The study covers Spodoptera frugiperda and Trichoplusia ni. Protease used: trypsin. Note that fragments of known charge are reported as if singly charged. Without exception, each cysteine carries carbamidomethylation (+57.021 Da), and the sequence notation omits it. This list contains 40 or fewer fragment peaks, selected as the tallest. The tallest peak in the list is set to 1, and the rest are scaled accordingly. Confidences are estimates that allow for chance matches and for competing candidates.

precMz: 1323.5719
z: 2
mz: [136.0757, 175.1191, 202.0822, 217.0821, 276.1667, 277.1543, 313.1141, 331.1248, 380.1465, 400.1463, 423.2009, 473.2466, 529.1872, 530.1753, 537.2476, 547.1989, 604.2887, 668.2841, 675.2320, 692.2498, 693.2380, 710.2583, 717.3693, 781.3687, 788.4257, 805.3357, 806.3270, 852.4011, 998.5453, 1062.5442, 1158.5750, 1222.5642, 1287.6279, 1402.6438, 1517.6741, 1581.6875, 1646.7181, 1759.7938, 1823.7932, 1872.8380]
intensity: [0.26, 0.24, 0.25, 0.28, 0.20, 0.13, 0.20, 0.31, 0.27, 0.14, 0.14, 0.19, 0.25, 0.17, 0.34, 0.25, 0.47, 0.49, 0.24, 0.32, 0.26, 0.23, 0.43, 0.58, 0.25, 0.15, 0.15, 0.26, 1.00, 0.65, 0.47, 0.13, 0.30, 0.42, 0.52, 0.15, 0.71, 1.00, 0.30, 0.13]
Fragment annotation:
136.0757	immonium Y
175.1191	y1
202.0822	internal NS
217.0821	b2
276.1667	y2
277.1543	internal YI
313.1141	b3-H2O
331.1248	b3
380.1465	internal SEY
400.1463	b4-H2O
423.2009	y3
473.2466	y4-CH4SO
529.1872	b5-H2O
530.1753	b5-NH3
537.2476	y4
547.1989	b5
604.2887	y5-CH4SO
668.2841	y5
692.2498	b6-H2O
693.2380	b6-NH3
710.2583	b6
717.3693	y6-CH4SO
781.3687	y6
805.3357	b7-H2O
806.3270	b7-NH3
852.4011	y7
998.5453	y9-CH4SO
1062.5442	y9
1158.5750	y10-CH4SO
1222.5642	y10
1402.6438	y12-CH4SO
1517.6741	y13-CH4SO
1646.7181	y14-CH4SO
1759.7938	y15-CH4SO
1823.7932	y15
Best hit: TDNSEYILEDDECPLALMNM[Oxidation]TR (confidence 98%)
Explained intensity: 92%
Bond coverage: 14 of 21